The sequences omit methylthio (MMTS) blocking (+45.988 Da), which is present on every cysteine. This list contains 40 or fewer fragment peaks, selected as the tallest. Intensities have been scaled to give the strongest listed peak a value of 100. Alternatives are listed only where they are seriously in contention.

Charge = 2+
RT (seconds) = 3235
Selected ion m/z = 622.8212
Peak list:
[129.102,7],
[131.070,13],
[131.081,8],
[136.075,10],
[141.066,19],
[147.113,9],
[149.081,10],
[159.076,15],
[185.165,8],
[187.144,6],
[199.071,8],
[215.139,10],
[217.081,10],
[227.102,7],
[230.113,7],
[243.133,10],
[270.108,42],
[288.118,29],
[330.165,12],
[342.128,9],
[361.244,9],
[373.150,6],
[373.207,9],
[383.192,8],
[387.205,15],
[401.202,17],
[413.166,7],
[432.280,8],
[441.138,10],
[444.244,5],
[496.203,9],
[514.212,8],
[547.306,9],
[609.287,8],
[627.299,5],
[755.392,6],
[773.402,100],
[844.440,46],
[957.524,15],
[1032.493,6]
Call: ASELAPEDATLK [99%]
Modified residues: none | Monoisotopic mass: 1243.6296 Da | Precursor error: -1.4 ppm | Matched intensity: 83% | Bonds covered: 8 of 11 | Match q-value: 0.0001 | From protein: Metallo-beta-lactamase domain-containing protein (AXG93_3960s1260, A0A176VJW4) | Taxon: Marchantia polymorpha | Precursor neutral mass: 1243.628 Da
Annotation: 129.102 = y1-H2O, 131.081 = a2, 141.066 = b2-H2O, 147.113 = y1, 159.076 = b2, 187.144 = internal-TL-CO, 199.071 = internal-SE-H2O, 215.139 = internal-TL, 217.081 = internal-SE, 227.102 = internal-PE, 243.133 = internal-EL, 270.108 = b3-H2O, 288.118 = b3, 330.165 = y6-NH3++, 342.128 = internal-PED, 361.244 = y3, 373.207 = a4, 383.192 = b4-H2O, 387.205 = y7++, 401.202 = b4, 413.166 = internal-APED, 432.280 = y4, 514.212 = internal-PEDAT, 547.306 = y5, 627.299 = internal-PEDATL, 755.392 = y7-H2O, 773.402 = y7, 844.440 = y8, 957.524 = y9

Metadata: Derived from Marchantia polymorpha. Digested with trypsin. Peptides were fragmented with HCD and the spectra were recorded on Orbitrap Exploris 480.